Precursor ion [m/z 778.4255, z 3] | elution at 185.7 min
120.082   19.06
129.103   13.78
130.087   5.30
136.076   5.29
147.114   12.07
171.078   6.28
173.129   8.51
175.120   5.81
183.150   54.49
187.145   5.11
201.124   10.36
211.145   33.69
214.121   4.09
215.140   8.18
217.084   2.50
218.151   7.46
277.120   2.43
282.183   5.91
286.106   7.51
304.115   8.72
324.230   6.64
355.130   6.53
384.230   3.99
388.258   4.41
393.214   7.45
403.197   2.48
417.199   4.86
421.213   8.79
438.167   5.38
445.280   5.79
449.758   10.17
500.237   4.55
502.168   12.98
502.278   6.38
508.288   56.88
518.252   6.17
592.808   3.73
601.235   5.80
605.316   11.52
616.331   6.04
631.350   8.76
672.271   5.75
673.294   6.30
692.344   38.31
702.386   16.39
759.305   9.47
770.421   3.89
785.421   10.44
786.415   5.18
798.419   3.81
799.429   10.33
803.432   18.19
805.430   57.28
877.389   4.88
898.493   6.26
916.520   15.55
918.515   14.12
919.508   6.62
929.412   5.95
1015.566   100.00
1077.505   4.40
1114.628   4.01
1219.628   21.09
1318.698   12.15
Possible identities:
- KYEPLATLSTDVPILSC[Carbamidomethyl]GGLAK, probability 99%
Elemental formula: C104H173N25O33S
Mass error: +8.5 ppm
Share of listed intensity explained: 79%
Bonds covered: 16 of 21
Order not fixed by the main ion series: K1-E3, P4-L5, T10-D11, G19-L20
Ions assigned: y10 (1015.566) | y8 (805.430) | y10^2 (508.288) | PL-CO internal (183.150) | y7 (692.344) | PL internal (211.145) | b11 (1219.628) | b7 (803.432) | b6 (702.386) | b8 (916.520) | y9 (918.515) | y1-H2O (129.103) | b12 (1318.698) | y1 (147.114) | y6 (605.316) | b7-H2O (785.421) | y2-NH3 (201.124) | b8-H2O^2 (449.758) | b3 (421.213) | b5 (631.350) | STD internal (304.115) | TL internal (215.140) | STD-H2O internal (286.106) | y2 (218.151) | a3 (393.214) | PIL internal (324.230) | b9^2 (502.278) | PLA internal (282.183) | y5 (445.280) | y1-NH3 (130.087) | immonium Y (136.076) | b7-NH3 (786.415) | TL-CO internal (187.145) | LSTD internal (417.199) | y4 (388.258) | y11 (1114.628) | TD internal (217.084) | b3-H2O (403.197)

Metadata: Origin (species): Homo sapiens. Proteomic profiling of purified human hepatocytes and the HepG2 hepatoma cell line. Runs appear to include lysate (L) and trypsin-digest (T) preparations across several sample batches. The sample: method: Q Exactive, LC-MS/MS. MS/MS fragmentation: HCD.